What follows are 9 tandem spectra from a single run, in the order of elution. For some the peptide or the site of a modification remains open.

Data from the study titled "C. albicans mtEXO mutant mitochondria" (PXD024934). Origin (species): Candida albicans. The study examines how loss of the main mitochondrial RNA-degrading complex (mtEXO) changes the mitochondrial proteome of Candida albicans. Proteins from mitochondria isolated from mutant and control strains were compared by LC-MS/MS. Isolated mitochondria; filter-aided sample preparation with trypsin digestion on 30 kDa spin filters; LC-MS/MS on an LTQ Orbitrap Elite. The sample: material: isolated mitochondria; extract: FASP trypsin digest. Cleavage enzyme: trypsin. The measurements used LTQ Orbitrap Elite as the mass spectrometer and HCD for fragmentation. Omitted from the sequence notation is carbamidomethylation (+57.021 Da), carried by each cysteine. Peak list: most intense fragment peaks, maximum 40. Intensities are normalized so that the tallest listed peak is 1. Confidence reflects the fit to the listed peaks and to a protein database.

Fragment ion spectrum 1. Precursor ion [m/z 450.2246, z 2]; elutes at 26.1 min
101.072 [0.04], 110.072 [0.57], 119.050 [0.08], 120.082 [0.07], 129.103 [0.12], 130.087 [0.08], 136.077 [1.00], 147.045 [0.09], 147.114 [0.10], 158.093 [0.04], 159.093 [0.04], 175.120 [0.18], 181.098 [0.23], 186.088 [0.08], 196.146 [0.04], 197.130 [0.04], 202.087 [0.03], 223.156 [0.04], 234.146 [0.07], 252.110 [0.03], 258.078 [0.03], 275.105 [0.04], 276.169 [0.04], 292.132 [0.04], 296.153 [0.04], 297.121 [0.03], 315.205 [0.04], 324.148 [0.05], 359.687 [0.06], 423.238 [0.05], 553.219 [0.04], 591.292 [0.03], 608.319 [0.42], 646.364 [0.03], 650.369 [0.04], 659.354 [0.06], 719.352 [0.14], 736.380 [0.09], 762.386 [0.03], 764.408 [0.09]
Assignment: YQGQFTR
Estimated confidence: 80%
Alternatives: something else, 20%
Labelled peaks:
101.072 [0.04] imm. Q, 110.072 [0.57] ?, 119.050 [0.08] ?, 120.082 [0.07] imm. F, 129.103 [0.12] ?, 130.087 [0.08] ?, 136.077 [1.00] imm. Y, 147.045 [0.09] ?, 147.114 [0.10] ?, 158.093 [0.04] y1-NH3, 159.093 [0.04] ?, 175.120 [0.18] y1, 181.098 [0.23] ?, 186.088 [0.08] internal QG, 196.146 [0.04] ?, 197.130 [0.04] ?, 202.087 [0.03] ?, 223.156 [0.04] ?, 234.146 [0.07] ?, 252.110 [0.03] ?, 258.078 [0.03] ?, 275.105 [0.04] b2-NH3, 276.169 [0.04] y2, 292.132 [0.04] b2, 296.153 [0.04] y5-NH3++, 297.121 [0.03] ?, 315.205 [0.04] ?, 324.148 [0.05] ?, 359.687 [0.06] y6-H2O++, 423.238 [0.05] y3, 553.219 [0.04] ?, 591.292 [0.03] y5-NH3, 608.319 [0.42] y5, 646.364 [0.03] ?, 650.369 [0.04] ?, 659.354 [0.06] ?, 719.352 [0.14] y6-NH3, 736.380 [0.09] y6, 762.386 [0.03] ?, 764.408 [0.09] ?

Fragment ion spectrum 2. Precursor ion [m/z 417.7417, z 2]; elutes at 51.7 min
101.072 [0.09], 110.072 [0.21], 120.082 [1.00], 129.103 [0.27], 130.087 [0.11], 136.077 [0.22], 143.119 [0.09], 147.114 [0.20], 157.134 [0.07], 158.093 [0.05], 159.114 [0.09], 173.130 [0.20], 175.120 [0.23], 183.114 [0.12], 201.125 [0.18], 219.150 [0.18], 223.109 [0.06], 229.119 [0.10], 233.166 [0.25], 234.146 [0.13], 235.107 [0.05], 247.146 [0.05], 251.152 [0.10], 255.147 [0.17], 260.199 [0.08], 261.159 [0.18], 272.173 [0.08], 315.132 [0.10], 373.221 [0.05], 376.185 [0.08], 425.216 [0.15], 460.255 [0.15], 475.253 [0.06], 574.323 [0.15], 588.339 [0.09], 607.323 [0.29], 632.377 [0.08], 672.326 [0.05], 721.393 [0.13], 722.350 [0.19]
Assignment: VFLVDNK
Estimated confidence: 85%
Alternatives: something else, 15%
Labelled peaks:
101.072 [0.09] ?, 110.072 [0.21] ?, 120.082 [1.00] imm. F, 129.103 [0.27] y1-H2O, 130.087 [0.11] y1-NH3, 136.077 [0.22] ?, 143.119 [0.09] ?, 147.114 [0.20] y1, 157.134 [0.07] ?, 158.093 [0.05] ?, 159.114 [0.09] ?, 173.130 [0.20] ?, 175.120 [0.23] ?, 183.114 [0.12] ?, 201.125 [0.18] ?, 219.150 [0.18] a2, 223.109 [0.06] ?, 229.119 [0.10] ?, 233.166 [0.25] ?, 234.146 [0.13] ?, 235.107 [0.05] ?, 247.146 [0.05] b2, 251.152 [0.10] ?, 255.147 [0.17] ?, 260.199 [0.08] ?, 261.159 [0.18] y2, 272.173 [0.08] ?, 315.132 [0.10] ?, 373.221 [0.05] ?, 376.185 [0.08] y3, 425.216 [0.15] ?, 460.255 [0.15] ?, 475.253 [0.06] y4, 574.323 [0.15] b5, 588.339 [0.09] y5, 607.323 [0.29] ?, 632.377 [0.08] ?, 672.326 [0.05] ?, 721.393 [0.13] ?, 722.350 [0.19] ?
Likely interfering peptide: LDFSTPR (2+), giving 175.120 = y1 | 229.119 = b2 | 272.173 = y2 | 373.221 = y3 | 460.255 = y4 | 607.323 = y5 | 722.350 = y6

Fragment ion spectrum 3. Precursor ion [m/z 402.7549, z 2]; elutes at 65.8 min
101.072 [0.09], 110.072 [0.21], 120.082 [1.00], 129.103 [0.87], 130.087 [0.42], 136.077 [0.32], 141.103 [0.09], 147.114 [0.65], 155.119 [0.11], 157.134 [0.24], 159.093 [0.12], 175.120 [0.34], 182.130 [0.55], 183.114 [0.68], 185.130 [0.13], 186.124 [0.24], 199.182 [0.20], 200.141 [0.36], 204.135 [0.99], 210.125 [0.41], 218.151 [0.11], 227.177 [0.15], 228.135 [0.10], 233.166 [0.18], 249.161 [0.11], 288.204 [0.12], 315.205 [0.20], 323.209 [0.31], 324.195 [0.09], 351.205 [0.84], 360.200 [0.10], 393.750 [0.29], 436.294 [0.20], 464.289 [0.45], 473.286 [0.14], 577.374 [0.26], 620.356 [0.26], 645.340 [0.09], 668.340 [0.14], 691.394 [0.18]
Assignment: none found

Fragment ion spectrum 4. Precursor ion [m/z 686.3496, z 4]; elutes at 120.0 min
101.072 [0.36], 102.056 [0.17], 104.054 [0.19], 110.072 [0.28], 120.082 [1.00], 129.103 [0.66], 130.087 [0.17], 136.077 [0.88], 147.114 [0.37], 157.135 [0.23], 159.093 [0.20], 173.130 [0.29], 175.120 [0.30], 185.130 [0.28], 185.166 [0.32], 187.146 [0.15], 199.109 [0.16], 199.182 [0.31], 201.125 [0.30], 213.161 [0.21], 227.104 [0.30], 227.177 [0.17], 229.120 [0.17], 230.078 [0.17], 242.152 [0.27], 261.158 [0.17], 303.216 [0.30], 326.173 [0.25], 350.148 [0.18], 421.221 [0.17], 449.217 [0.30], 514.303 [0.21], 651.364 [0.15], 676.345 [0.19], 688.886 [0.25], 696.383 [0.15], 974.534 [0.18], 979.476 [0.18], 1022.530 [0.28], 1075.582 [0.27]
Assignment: none found

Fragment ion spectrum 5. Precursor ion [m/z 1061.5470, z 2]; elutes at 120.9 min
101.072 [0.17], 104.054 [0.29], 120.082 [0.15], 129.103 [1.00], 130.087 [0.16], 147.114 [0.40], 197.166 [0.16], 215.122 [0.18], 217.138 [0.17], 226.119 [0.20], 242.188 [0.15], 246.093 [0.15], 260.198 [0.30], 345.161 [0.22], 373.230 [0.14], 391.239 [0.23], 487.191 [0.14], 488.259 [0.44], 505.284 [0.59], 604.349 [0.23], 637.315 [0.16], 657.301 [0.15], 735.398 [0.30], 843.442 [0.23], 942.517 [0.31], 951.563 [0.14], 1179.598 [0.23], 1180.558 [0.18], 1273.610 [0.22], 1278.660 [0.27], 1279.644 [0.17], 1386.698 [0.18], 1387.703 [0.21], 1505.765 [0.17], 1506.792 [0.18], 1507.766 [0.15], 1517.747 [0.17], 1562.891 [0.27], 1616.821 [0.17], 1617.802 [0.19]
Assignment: no reliable match
A peptide near this m/z would explain some peaks: KIMDQGGLVSDEIMVNMIK (2+), giving 147.114 = y1 | 242.188 = b2 | 260.198 = y2 | 373.230 = b3 | 391.239 = y3 | 505.284 = y4 | 604.349 = y5 | 843.442 = b8 | 1273.610 = b12 | 1386.698 = b13 | 1505.765 = y14

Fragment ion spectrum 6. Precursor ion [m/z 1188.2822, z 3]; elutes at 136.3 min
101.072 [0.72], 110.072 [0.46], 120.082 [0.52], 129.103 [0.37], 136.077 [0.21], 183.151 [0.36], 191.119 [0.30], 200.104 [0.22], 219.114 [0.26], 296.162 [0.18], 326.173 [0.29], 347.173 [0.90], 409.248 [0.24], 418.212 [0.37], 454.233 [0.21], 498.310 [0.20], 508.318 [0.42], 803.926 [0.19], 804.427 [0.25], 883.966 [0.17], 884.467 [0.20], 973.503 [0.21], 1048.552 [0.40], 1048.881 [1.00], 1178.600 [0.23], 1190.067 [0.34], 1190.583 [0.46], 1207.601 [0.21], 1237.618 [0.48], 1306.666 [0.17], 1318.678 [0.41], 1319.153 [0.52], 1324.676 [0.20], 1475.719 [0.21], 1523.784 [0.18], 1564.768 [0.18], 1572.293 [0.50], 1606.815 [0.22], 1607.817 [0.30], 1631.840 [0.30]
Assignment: no reliable match

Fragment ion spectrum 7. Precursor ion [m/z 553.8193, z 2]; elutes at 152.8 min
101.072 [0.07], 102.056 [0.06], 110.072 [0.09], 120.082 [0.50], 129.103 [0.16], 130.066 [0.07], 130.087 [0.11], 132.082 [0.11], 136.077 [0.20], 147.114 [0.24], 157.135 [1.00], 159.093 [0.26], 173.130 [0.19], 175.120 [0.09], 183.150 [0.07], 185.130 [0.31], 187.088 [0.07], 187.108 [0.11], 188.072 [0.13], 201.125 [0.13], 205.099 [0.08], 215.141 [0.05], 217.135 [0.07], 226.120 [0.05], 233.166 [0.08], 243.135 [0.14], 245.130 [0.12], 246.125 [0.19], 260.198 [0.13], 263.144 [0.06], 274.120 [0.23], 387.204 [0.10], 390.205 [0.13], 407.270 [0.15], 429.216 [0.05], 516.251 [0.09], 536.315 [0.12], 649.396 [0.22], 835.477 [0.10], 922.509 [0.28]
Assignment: ALSWLEFLK
Estimated confidence: 99%
Labelled peaks:
101.072 [0.07] ?, 102.056 [0.06] imm. E, 110.072 [0.09] ?, 120.082 [0.50] imm. F, 129.103 [0.16] y1-H2O, 130.066 [0.07] ?, 130.087 [0.11] y1-NH3, 132.082 [0.11] ?, 136.077 [0.20] ?, 147.114 [0.24] y1, 157.135 [1.00] a2, 159.093 [0.26] imm. W, 173.130 [0.19] internal LS-CO, 175.120 [0.09] ?, 183.150 [0.07] ?, 185.130 [0.31] b2, 187.088 [0.07] ?, 187.108 [0.11] ?, 188.072 [0.13] ?, 201.125 [0.13] internal LS, 205.099 [0.08] ?, 215.141 [0.05] internal LE-CO, 217.135 [0.07] ?, 226.120 [0.05] ?, 233.166 [0.08] ?, 243.135 [0.14] internal LE, 245.130 [0.12] ?, 246.125 [0.19] internal SW-CO, 260.198 [0.13] y2, 263.144 [0.06] ?, 274.120 [0.23] internal SW, 387.204 [0.10] internal LSW, 390.205 [0.13] internal LEF, 407.270 [0.15] y3, 429.216 [0.05] internal WLE, 516.251 [0.09] internal SWLE, 536.315 [0.12] y4, 649.396 [0.22] y5, 835.477 [0.10] y6, 922.509 [0.28] y7

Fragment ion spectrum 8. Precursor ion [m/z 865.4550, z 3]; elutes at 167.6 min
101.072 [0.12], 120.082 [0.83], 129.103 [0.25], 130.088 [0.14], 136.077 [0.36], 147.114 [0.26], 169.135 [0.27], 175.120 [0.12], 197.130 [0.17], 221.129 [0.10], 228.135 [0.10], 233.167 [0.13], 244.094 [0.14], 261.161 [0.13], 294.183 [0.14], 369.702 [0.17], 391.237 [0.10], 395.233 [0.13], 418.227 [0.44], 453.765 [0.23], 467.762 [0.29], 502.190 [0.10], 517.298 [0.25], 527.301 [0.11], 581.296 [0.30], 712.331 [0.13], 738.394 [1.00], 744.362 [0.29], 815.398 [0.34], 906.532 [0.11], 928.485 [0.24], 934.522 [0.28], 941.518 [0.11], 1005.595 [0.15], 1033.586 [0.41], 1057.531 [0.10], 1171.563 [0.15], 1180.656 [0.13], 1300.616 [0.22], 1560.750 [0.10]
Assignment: no reliable match
A peptide near this m/z would explain some peaks: AAIRDPNPVVFLENEIAYGETFK (3+), giving 147.114 = y1 | 294.183 = y2 | 581.296 = y5 | 738.394 = b7 | 744.362 = y6 | 815.398 = y7 | 1171.563 = y10 | 1560.750 = y13

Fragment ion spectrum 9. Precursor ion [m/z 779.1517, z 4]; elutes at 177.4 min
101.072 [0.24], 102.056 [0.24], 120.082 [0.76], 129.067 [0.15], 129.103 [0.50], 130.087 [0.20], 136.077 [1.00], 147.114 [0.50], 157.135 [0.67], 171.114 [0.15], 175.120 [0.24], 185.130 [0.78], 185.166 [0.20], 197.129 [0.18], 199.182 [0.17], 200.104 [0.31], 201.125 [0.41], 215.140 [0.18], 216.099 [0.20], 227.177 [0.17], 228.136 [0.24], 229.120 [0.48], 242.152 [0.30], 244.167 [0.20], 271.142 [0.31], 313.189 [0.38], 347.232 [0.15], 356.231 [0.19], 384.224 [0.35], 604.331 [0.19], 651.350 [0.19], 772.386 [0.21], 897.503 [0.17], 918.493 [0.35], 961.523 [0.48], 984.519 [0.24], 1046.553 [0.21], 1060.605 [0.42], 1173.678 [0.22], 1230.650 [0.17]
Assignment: no reliable match
A peptide near this m/z would explain some peaks: AIAGALVDAESLVSLK (2+), giving 147.114 = y1 | 185.130 = b2 | 313.189 = b4 | 347.232 = y3 | 384.224 = b5 | 961.523 = y9 | 1173.678 = y11